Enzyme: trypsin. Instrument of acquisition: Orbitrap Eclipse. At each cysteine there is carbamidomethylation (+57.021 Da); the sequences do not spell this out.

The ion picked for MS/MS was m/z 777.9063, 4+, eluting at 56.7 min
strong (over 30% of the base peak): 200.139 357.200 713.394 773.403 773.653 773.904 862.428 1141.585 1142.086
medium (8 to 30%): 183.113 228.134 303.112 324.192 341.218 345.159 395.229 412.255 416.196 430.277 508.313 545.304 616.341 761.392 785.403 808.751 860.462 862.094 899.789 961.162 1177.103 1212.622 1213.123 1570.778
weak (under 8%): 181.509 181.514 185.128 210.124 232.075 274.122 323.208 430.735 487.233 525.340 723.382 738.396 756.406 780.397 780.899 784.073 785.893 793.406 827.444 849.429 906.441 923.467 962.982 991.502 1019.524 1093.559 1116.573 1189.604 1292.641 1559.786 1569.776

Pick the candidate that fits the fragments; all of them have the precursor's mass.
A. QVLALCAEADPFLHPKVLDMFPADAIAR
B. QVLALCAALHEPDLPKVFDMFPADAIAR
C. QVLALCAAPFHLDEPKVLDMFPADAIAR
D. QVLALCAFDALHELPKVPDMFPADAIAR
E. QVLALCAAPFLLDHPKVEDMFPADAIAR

It's E: QVLALCAAPFLLDHPKVEDMFPADAIAR. In terms of matched b and y ions, the counts are 21 for A, 24 for B, 25 for C, 21 for D and 29 for E.

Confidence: near certain
Matched peaks: 713.394 is y(7), 773.904 is prec-NH3^4+ iso1, 1142.086 is y(20)^2+ iso1, 773.653 is prec-NH3^4+, 357.200 is y(7)^2+, 1141.585 is y(20)^2+, 862.428 is y(23)^3+ iso1, 200.139 is a(2), 773.403 is prec-H2O^4+, 395.229 is b(4)-NH3, 228.134 is b(2), 324.192 is b(3)-NH3, 862.094 is y(23)^3+, 1213.123 is y(22)^2+ iso1, 899.789 is y(24)^3+, 961.162 is y(26)^3+, 303.112 is internal CAA, 616.341 is y(6), 430.277 is y(4), 545.304 is y(5), 508.313 is b(5)-NH3, 1212.622 is y(22)^2+, 860.462 is y(8), 341.218 is b(3), 345.159 is internal ALC, 412.255 is b(4), 808.751 is y(22)^3+, 1177.103 is y(21)^2+, 761.392 is y(20)^3+, 416.196 is internal ALCA, 962.982 is y(17)^2+, 525.340 is b(5), 923.467 is y(25)^3+, 232.075 is internal CA, 274.122 is internal LC, 1189.604 is b(21)-H2O^2+, 1559.786 is y(14), 430.735 is y(8)^2+, 1292.641 is y(23)^2+, 723.382 is internal PFLLDH, 1019.524 is y(18)^2+, 780.899 is y(14)^2+ iso1, 185.128 is internal LA, 906.441 is y(16)^2+, 738.396 is b(7)-H2O, 991.502 is y(9), 827.444 is b(8), 210.124 is b(2)-H2O, 323.208 is b(3)-H2O, 780.397 is y(14)^2+, 756.406 is b(7), 1116.573 is b(20)-NH3^2+